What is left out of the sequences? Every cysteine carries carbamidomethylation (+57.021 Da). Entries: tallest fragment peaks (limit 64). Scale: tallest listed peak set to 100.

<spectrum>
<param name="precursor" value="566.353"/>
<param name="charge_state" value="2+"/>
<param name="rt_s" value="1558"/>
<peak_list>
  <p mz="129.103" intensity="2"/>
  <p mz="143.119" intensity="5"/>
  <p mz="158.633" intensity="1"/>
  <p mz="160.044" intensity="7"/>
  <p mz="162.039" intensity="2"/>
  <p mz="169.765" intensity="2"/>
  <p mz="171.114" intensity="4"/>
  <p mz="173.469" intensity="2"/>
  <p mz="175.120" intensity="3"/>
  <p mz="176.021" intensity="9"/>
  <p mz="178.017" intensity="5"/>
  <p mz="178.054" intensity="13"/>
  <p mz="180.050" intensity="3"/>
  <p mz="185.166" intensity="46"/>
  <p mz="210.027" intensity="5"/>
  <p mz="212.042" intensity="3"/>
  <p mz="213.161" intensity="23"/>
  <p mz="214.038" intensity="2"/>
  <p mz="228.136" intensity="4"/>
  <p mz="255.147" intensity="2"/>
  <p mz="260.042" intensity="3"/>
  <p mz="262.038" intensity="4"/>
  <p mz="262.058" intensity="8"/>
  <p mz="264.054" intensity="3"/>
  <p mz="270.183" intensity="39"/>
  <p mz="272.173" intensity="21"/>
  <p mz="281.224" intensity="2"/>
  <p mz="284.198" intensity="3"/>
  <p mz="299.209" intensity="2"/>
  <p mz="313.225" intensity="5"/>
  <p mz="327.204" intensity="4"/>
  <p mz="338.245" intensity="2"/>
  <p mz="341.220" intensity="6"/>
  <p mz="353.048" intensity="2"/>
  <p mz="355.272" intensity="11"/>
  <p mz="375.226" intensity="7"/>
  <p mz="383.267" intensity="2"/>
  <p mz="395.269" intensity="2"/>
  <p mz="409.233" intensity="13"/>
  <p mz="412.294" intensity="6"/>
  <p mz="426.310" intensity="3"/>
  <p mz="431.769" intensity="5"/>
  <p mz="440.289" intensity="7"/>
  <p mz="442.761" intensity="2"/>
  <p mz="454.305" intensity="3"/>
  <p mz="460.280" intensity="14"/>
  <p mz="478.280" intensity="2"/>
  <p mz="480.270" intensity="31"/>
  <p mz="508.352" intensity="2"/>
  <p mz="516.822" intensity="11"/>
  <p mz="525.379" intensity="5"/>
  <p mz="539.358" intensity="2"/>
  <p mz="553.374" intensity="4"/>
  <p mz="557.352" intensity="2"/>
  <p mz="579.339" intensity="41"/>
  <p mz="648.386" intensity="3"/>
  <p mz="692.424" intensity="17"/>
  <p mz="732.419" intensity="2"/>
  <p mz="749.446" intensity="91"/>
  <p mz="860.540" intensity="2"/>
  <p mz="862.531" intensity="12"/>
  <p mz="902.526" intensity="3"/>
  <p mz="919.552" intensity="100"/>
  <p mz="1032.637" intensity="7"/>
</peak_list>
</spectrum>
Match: VLGLGLVAHPR
How sure: 99%
Modifications: none
Calculated monoisotopic mass: 1130.6924 Da
Matched intensity: 84%
Bonds covered: 10 of 10
Measured neutral mass: 1130.691 Da
Residues the ladder does not order: none
Identified fragments: 143.119 [internal LG-28] | 171.114 [internal LG] | 175.120 [y1] | 185.166 [a2] | 213.161 [b2] | 228.136 [internal GLG] | 255.147 [y2-17] | 270.183 [b3] | 272.173 [y2] | 284.198 [internal LGL] | 341.220 [internal LGLG] | 355.272 [a4] | 375.226 [y7^2+] | 383.267 [b4] | 409.233 [y3] | 412.294 [a5] | 431.769 [y8^2+] | 440.289 [b5] | 460.280 [y9^2+] | 480.270 [y4] | 516.822 [y10^2+] | 525.379 [a6] | 553.374 [b6] | 557.352 [p-18^2+] | 579.339 [y5] | 692.424 [y6] | 732.419 [y7-17] | 749.446 [y7] | 860.540 [b9] | 862.531 [y8] | 902.526 [y9-17] | 919.552 [y9] | 1032.637 [y10]

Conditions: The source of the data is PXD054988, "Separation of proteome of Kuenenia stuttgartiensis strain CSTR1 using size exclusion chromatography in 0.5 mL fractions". The origin of the sample is Candidatus Kuenenia stuttgartensis. Conditions of this sample: run type: fraction series; strain: CSTR1; material: cell extract; extract: size exclusion fraction F17 (0.5 mL); fraction: F17. The sample was digested using trypsin. Note that the data were acquired on Orbitrap Fusion with HCD fragmentation.